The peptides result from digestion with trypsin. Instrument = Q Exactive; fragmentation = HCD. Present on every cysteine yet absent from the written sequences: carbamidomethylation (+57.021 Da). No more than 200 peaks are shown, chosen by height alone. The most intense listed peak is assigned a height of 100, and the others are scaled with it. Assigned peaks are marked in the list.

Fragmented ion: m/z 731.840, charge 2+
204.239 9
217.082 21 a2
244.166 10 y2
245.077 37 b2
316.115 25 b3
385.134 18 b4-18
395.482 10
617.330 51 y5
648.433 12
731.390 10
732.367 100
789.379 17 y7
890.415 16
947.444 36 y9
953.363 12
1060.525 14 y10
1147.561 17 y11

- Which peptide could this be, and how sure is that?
  DEASLGTGDPEFPK - confident

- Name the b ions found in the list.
  b2 and b3.